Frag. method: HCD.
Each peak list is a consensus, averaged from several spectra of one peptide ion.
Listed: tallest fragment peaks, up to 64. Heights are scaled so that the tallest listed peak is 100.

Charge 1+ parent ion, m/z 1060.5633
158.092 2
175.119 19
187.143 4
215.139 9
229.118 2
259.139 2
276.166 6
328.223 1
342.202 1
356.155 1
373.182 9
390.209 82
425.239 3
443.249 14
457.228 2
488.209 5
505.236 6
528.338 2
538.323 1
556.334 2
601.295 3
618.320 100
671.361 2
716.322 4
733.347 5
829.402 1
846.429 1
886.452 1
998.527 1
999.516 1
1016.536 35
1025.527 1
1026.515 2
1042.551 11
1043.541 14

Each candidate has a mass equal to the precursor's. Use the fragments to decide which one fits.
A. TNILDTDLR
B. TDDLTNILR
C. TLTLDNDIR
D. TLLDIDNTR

D = TLLDIDNTR. Number of matched b and y ions: 2 for A, 2 for B, 4 for C and 13 for D.

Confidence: secure, 99%
Annotated peaks:
175.119 y1
187.143 a2
215.139 b2
229.118 LD internal
276.166 y2
328.223 b3
342.202 LLD internal
390.209 y3
425.239 b4-H2O
443.249 b4
457.228 LDID internal
488.209 y4-NH3
505.236 y4
528.338 a5
538.323 b5-H2O
556.334 b5
601.295 y5-NH3
618.320 y5
671.361 b6
716.322 y6-NH3
733.347 y6
829.402 y7-NH3
846.429 y7
886.452 b8
1042.551 precursor-H2O
1043.541 precursor-NH3